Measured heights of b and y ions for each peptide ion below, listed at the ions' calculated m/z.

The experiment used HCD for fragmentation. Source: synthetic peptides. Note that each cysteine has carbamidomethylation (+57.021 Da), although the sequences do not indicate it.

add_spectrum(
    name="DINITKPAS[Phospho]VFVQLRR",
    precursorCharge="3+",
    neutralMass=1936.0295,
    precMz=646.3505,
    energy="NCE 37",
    productMz=[175.12, 229.12, 286.68, 331.22, 336.22, 343.16, 409.75, 444.30, 456.25, 459.29, 557.29, 572.36, 626.83, 671.43, 690.88, 741.40, 818.50, 854.97, 917.57, 1252.66],
    RelativeIntensity=[33, 60, 2, 2, 2, 100, 4, 3, 10, 14, 6, 7, 12, 6, 3, 10, 5, 4, 3, 2],
    ion=["y1", "b2", "y4^2+", "y2", "y5^2+", "b3", "y6^2+", "y3", "b4", "y7^2+", "b5", "y4", "y10^2+", "y5", "y11^2+", "y12^2+", "y6", "y14^2+", "y7", "y10"]
)

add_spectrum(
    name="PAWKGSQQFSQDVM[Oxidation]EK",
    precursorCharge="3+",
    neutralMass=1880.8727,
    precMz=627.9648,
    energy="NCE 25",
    productMz=[169.10, 423.19, 426.69, 442.22, 500.23, 515.76, 522.26, 559.27, 623.30, 628.28, 637.29, 680.82, 755.38, 765.34, 852.38, 857.40, 883.44, 892.92, 999.45],
    RelativeIntensity=[2, 1, 1, 5, 2, 5, 2, 3, 2, 100, 4, 3, 2, 4, 11, 8, 2, 5, 5],
    ion=["b2", "y3", "y7^2+", "b8^2+", "y8^2+", "b9^2+", "y4", "b10^2+", "b11^2+", "y10^2+", "y5", "b12^2+", "b7", "y6", "y7", "y14^2+", "b8", "y15^2+", "y8"]
)

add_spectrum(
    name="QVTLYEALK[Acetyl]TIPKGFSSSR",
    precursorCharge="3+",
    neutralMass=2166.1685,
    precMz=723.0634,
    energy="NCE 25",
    productMz=[228.13, 329.18, 433.23, 442.27, 489.77, 540.30, 625.35, 640.30, 681.89, 717.41, 781.93, 805.41, 863.46, 865.45, 920.00, 970.53, 1020.06, 1079.58],
    RelativeIntensity=[13, 3, 4, 2, 2, 3, 6, 2, 9, 100, 43, 3, 70, 12, 14, 64, 2, 3],
    ion=["b2", "b3", "y8^2+", "b4", "y9^2+", "y10^2+", "y11^2+", "y6", "y12^2+", "y13^2+", "y14^2+", "b7", "y15^2+", "y8", "y16^2+", "y17^2+", "y18^2+", "y10"]
)

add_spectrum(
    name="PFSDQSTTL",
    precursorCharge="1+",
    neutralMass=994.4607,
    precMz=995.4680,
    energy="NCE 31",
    productMz=[245.13, 332.16, 447.19, 662.28, 763.33],
    RelativeIntensity=[38, 98, 78, 100, 64],
    ion=["b2", "b3", "b4", "b6", "b7"]
)

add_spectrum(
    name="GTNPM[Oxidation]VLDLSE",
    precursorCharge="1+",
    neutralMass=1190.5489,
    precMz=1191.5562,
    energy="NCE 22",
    productMz=[517.21, 616.28, 729.36, 844.39, 919.44, 957.47, 1033.49, 1044.50],
    RelativeIntensity=[10, 43, 63, 28, 53, 100, 11, 43],
    ion=["b5", "b6", "b7", "b8", "y8", "b9", "y9", "b10"]
)

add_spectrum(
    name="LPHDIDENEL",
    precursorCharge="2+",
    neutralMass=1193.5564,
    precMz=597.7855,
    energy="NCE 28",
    productMz=[132.10, 211.14, 261.14, 346.17, 348.20, 375.19, 410.70, 463.23, 467.72, 504.23, 532.24, 541.24, 576.31, 619.26, 691.34, 820.38, 934.43, 984.43, 1063.47, 1081.48],
    RelativeIntensity=[89, 6, 18, 8, 13, 8, 10, 29, 44, 1, 68, 3, 37, 1, 35, 55, 100, 1, 80, 3],
    ion=["y1", "b2", "y2", "b6^2+", "b3", "y3", "b7^2+", "b4", "b8^2+", "y4", "b9^2+", "y9^2+", "b5", "y5", "b6", "b7", "b8", "y8", "b9", "y9"]
)

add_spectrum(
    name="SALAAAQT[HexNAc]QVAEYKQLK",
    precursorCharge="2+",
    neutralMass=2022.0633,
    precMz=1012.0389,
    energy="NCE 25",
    productMz=[147.11, 159.08, 260.20, 272.16, 343.20, 388.26, 414.23, 485.27, 516.35, 613.33, 679.41, 805.43, 808.46, 840.94, 879.49, 933.00, 978.56, 1106.62, 1410.75, 1538.81, 1609.84],
    RelativeIntensity=[16, 6, 26, 49, 56, 41, 75, 49, 41, 32, 62, 5, 42, 4, 100, 4, 43, 46, 12, 16, 6],
    ion=["y1", "b2", "y2", "b3", "b4", "y3", "b5", "b6", "y4", "b7", "y5", "y12^2+", "y6", "y13^2+", "y7", "y15^2+", "y8", "y9", "y10", "y11", "y12"]
)

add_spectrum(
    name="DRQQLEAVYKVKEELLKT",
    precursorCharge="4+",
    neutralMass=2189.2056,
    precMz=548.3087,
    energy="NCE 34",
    productMz=[120.07, 200.60, 248.16, 264.63, 272.14, 302.19, 321.17, 361.24, 385.69, 400.19, 417.58, 421.21, 450.61, 474.33, 480.29, 517.30, 528.25, 544.34, 603.37, 625.87, 641.34, 648.36, 675.41, 710.92, 732.41, 770.38, 775.45, 860.51, 940.48, 959.58, 1087.67],
    RelativeIntensity=[21, 5, 43, 25, 13, 2, 9, 7, 7, 26, 3, 4, 2, 3, 1, 1, 100, 7, 3, 14, 25, 1, 6, 11, 3, 13, 6, 5, 3, 6, 2],
    ion=["y1", "b3^2+", "y2", "b4^2+", "b2", "y5^2+", "b5^2+", "y3", "b6^2+", "b3", "y10^3+", "b7^2+", "y11^3+", "y4", "y8^2+", "y13^3+", "b4", "y9^2+", "y5", "y10^2+", "b5", "b16^3+", "y11^2+", "y12^2+", "y6", "b6", "y13^2+", "y7", "b8", "y8", "y9"]
)

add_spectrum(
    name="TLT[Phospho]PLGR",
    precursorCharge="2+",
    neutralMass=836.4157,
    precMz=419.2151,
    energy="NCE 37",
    productMz=[175.12, 215.14, 221.64, 232.14, 345.22, 396.15, 442.28],
    RelativeIntensity=[17, 10, 17, 14, 25, 2, 100],
    ion=["y1", "b2", "y4^2+", "y2", "y3", "b3", "y4"]
)

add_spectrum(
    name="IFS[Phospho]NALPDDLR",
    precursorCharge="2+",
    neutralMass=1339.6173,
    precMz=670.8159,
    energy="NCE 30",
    productMz=[175.12, 261.16, 288.20, 403.23, 615.31, 728.39, 799.43, 913.47, 1080.47],
    RelativeIntensity=[7, 10, 26, 4, 100, 30, 11, 7, 11],
    ion=["y1", "b2", "y2", "y3", "y5", "y6", "y7", "y8", "y9"]
)

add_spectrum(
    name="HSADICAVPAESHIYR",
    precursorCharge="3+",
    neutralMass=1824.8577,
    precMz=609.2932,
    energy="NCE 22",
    productMz=[175.12, 225.10, 338.18, 342.64, 378.16, 402.70, 411.16, 427.69, 451.27, 476.22, 486.75, 524.25, 536.28, 588.33, 651.82, 675.36, 684.28, 688.31, 744.85, 755.31, 765.87, 801.39, 804.40, 826.38, 844.91, 854.38, 875.44, 972.49],
    RelativeIntensity=[1, 5, 4, 9, 39, 1, 2, 18, 2, 1, 100, 3, 7, 2, 2, 4, 6, 2, 2, 46, 1, 4, 3, 2, 5, 30, 3, 69],
    ion=["y1", "b2", "y2", "b6^2+", "b7^2+", "y6^2+", "b4", "b8^2+", "y3", "b9^2+", "y8^2+", "b5", "y9^2+", "y4", "y11^2+", "y5", "b6", "b13^2+", "b14^2+", "b7", "y13^2+", "y14^2+", "y6", "b15^2+", "y15^2+", "b8", "y7", "y8"]
)

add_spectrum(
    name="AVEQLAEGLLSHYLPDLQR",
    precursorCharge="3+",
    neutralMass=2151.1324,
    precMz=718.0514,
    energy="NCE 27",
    productMz=[171.11, 175.12, 300.16, 314.67, 416.26, 428.21, 521.28, 541.30, 564.79, 612.34, 621.34, 624.83, 628.34, 677.88, 706.39, 741.43, 762.91, 770.91, 798.40, 806.43, 862.97, 904.49, 911.48, 927.00, 991.52, 1041.55, 1128.58, 1241.66, 1411.72],
    RelativeIntensity=[29, 3, 10, 3, 9, 9, 3, 10, 4, 10, 7, 1, 36, 4, 36, 9, 2, 35, 2, 100, 53, 9, 2, 31, 57, 5, 5, 2, 2],
    ion=["b2", "y1", "b3", "y5^2+", "y3", "b4", "y8^2+", "b5", "y9^2+", "b6", "y10^2+", "b12^2+", "y5", "y11^2+", "y12^2+", "y6", "b14^2+", "y13^2+", "b8", "y14^2+", "y15^2+", "y7", "b9", "y16^2+", "y17^2+", "y8", "y9", "y10", "b13"]
)

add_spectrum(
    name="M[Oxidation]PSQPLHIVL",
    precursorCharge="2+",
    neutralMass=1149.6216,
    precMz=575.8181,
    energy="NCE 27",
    productMz=[132.10, 231.17, 245.10, 332.13, 344.25, 346.23, 404.19, 460.19, 460.74, 481.31, 502.30, 510.27, 670.32, 691.45, 807.38, 819.51, 906.54, 920.47, 1003.59, 1019.53],
    RelativeIntensity=[7, 14, 17, 4, 3, 4, 99, 9, 100, 6, 6, 63, 10, 27, 25, 4, 11, 11, 8, 2],
    ion=["y1", "y2", "b2", "b3", "y3", "y6^2+", "b7^2+", "b4", "b8^2+", "y4", "y9^2+", "b9^2+", "b6", "y6", "b7", "y7", "y8", "b8", "y9", "b9"]
)

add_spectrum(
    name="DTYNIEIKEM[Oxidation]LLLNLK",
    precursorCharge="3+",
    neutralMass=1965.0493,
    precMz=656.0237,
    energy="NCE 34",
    productMz=[147.11, 217.08, 244.17, 260.20, 374.24, 380.15, 487.32, 494.19, 559.34, 600.41, 607.27, 615.88, 680.40, 713.49, 736.94, 793.96, 860.53, 875.49, 989.57, 1117.66, 1230.75, 1359.79],
    RelativeIntensity=[100, 75, 31, 69, 72, 9, 69, 28, 72, 45, 11, 69, 52, 29, 52, 31, 29, 24, 57, 35, 17, 12],
    ion=["y1", "b2", "y4^2+", "y2", "y3", "b3", "y4", "b4", "y9^2+", "y5", "b5", "y10^2+", "y11^2+", "y6", "y12^2+", "y13^2+", "y7", "y14^2+", "y8", "y9", "y10", "y11"]
)